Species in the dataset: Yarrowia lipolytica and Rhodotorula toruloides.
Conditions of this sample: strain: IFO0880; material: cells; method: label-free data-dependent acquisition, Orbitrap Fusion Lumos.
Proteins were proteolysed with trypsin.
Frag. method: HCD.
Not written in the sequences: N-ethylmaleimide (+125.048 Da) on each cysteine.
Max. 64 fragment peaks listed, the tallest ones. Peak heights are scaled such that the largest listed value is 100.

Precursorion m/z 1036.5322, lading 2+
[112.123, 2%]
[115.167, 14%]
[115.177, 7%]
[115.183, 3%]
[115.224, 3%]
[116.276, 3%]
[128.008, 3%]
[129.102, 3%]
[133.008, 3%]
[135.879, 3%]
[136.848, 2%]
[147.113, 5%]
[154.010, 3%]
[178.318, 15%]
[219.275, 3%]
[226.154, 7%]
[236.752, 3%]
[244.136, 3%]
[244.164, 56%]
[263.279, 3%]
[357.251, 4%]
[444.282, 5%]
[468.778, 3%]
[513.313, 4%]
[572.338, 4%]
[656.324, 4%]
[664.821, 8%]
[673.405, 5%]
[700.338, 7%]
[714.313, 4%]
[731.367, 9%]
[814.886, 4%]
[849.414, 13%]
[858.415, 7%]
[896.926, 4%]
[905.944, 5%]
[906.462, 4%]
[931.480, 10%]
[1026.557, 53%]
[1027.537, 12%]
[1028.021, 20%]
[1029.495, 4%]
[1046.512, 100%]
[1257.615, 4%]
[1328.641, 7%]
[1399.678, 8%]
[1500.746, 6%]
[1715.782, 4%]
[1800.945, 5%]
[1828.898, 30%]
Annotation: 147.11 y1 +K; 244.16 y2 +P; 357.25 y3 +L; 444.28 y4 +S; 572.34 y5 +Q; 1026.56 y10; 731.37 b7; 931.48 b9 +SL; 1046.51 b10 +D; 1257.62 b12 +PN; 1328.64 b13 +A; 664.82 b13++; 1399.68 b14 +A; 700.34 b14++; 1500.75 b15 +T; 814.89 b16++ +Q; 858.42 b17++ +S; 1828.90 b18 +L; 129.10 y1-H2O; 226.15 y2-H2O; 1029.50 b10-NH3; 656.32 b13-NH3++; 849.41 b17-H2O++; 905.94 b18-H2O++; 1027.54 precursor-H2O++; 1028.02 precursor-NH3++
Putative peptide: RTSVSAESLDPNAATQSLPK (secure)
Mods: none
Molecular formula: C86H146N26O33
Backbone bonds with an ion: 11 of 19